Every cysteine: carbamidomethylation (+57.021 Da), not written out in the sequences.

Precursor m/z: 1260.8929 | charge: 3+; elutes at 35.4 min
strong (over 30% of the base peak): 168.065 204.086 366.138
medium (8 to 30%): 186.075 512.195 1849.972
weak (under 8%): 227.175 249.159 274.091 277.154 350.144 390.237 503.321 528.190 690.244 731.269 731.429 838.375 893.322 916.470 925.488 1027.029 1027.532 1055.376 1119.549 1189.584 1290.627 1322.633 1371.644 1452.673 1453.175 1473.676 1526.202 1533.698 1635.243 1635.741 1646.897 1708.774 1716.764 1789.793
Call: YIIILDPAISGN(HexNAc5Hex6Fuc1)ETK
Probability: 0.90
Molecular formula: C157H258N22O83 | Calculated monoisotopic mass: 3779.6644 Da | Mass error: -2.0 ppm | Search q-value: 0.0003 | Measured neutral mass: 3779.657 Da | Order taken from the database: Y1-I2, L5-D6, P7-K15
Assignments: 168.065 = HexNAc-2H2O oxonium, 186.075 = HexNAc-H2O oxonium, 204.086 = HexNAc oxonium, 227.175 = int. II, 249.159 = a2, 277.154 = b2, 366.138 = HexHexNAc oxonium, 390.237 = b3, 503.321 = b4, 512.195 = HexHexNAcFuc oxonium, 528.190 = Hex2HexNAc oxonium, 731.429 = b6, 916.470 = y9, 925.488 = Y1^2, 1027.029 = Y2^2, 1027.532 = Y2^2 13C, 1646.897 = Y0, 1849.972 = Y1

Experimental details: Cleavage enzyme: trypsin. The peptide ions were fragmented by HCD.